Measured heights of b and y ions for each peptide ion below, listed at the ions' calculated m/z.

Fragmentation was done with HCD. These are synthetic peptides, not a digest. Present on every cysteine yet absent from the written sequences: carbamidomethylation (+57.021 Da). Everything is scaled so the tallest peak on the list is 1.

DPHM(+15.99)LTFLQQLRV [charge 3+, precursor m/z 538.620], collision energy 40
118.086 0.06 "y1"
213.087 0.01 "b2"
249.094 0.02 "b4^2+"
274.187 0.19 "y2"
322.198 0.02 "y5^2+"
350.146 0.11 "b3"
356.160 0.07 "b6^2+"
387.271 0.31 "y3"
429.694 0.02 "b7^2+"
497.181 0.14 "b4"
515.330 0.76 "y4"
610.265 0.08 "b5"
643.389 1.00 "y5"
711.313 0.12 "b6"
756.473 0.30 "y6"
858.381 0.11 "b7"
903.541 0.11 "y7"
971.466 0.02 "b8"

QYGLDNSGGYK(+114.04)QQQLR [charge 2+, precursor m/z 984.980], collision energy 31
175.119 0.51 "y1"
288.203 0.36 "y2"
292.129 0.23 "b2"
349.151 0.31 "b3"
416.262 0.46 "y3"
462.235 0.10 "b4"
544.320 0.61 "y4"
577.262 0.08 "b5"
639.831 0.12 "y10^2+"
672.379 1.00 "y5"
696.853 0.16 "y11^2+"
754.366 0.10 "y12^2+"
810.908 0.06 "y13^2+"
839.419 0.22 "y14^2+"
914.517 0.59 "y6"
920.950 0.07 "y15^2+"
1077.580 0.29 "y7"
1134.601 0.42 "y8"
1191.623 0.95 "y9"
1278.655 0.73 "y10"
1297.581 0.08 "b11"
1392.698 0.54 "y11"
1507.725 0.39 "y12"
1677.830 0.19 "y14"

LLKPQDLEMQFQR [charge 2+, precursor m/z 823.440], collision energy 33
175.119 0.04 "y1"
227.175 0.04 "b2"
303.178 0.02 "y2"
450.246 0.03 "y3"
452.323 0.01 "b4"
578.305 0.03 "y4"
646.309 0.17 "y10^2+"
709.345 0.08 "y5"
710.356 0.29 "y11^2+"
838.388 0.07 "y6"
951.472 0.13 "y7"
1066.499 0.12 "y8"
1194.557 0.07 "y9"
1291.610 1.00 "y10"
1419.705 0.03 "y11"

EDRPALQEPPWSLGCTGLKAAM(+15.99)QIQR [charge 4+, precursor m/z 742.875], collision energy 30
175.119 0.08 "y1"
303.178 0.02 "y2"
401.178 0.05 "b3"
405.709 0.09 "b7^2+"
470.230 0.11 "b8^2+"
518.757 0.05 "b9^2+"
566.319 0.02 "y10^2+"
567.283 0.03 "b10^2+"
569.268 0.08 "b5"
616.843 0.09 "y11^2+"
644.998 0.12 "y17^3+"
660.323 0.05 "b11^2+"
677.349 0.82 "y18^3+"
682.352 0.23 "b6"
691.356 0.05 "y5"
696.858 0.05 "y12^2+"
703.839 0.05 "b12^2+"
725.369 0.25 "y13^2+"
762.393 0.06 "y6"
781.911 0.12 "y14^2+"
810.410 0.29 "b7"
825.427 0.32 "y15^2+"
833.430 0.14 "y7"
918.466 0.14 "y16^2+"
939.453 1.00 "b8"
961.525 0.06 "y8"
966.993 0.29 "y17^2+"
1015.519 0.29 "y18^2+"
1036.506 0.05 "b9"
1232.678 0.02 "y11"

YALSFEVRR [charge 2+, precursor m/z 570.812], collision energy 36
175.119 0.76 "y1"
235.108 1.00 "b2"
280.169 0.01 "y4^2+"
331.220 0.03 "y2"
348.192 0.11 "b3"
353.703 0.08 "y5^2+"
397.219 0.18 "y6^2+"
430.288 0.17 "y3"
435.224 0.05 "b4"
453.761 0.40 "y7^2+"
489.280 0.40 "y8^2+"
559.331 0.08 "y4"
706.399 0.11 "y5"
793.432 0.37 "y6"
906.516 0.18 "y7"
966.504 0.13 "b8"
977.553 0.08 "y8"

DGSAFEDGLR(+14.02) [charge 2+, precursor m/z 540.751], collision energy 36
173.056 0.22 "b2"
189.135 0.21 "y1"
260.088 0.20 "b3"
302.219 0.02 "y2"
331.125 0.04 "b4"
359.240 0.67 "y3"
375.693 0.03 "y6^2+"
474.267 0.39 "y4"
603.310 0.70 "y5"
750.378 1.00 "y6"
821.415 0.33 "y7"
908.447 0.09 "y8"
965.469 0.04 "y9"

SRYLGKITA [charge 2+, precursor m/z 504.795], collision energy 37
191.103 0.43 "y2"
244.140 0.06 "b2"
304.187 0.01 "y3"
353.206 0.03 "b6^2+"
407.204 0.04 "b3"
409.748 0.23 "b7^2+"
460.272 0.07 "b8^2+"
520.288 0.14 "b4"
577.309 0.36 "b5"
705.404 1.00 "b6"
818.488 0.12 "b7"

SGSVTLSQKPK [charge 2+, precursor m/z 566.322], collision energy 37
145.061 0.35 "b2"
147.113 0.22 "y1"
232.093 0.93 "b3"
244.166 0.74 "y2"
372.261 0.33 "y3"
401.245 0.11 "y7^2+"
432.209 0.08 "b5"
450.779 0.06 "y8^2+"
493.269 0.05 "b10^2+"
500.319 0.06 "y4"
587.351 0.79 "y5"
632.325 0.04 "b7"
700.435 0.54 "y6"
801.483 1.00 "y7"
900.551 0.12 "y8"
987.583 0.05 "y9"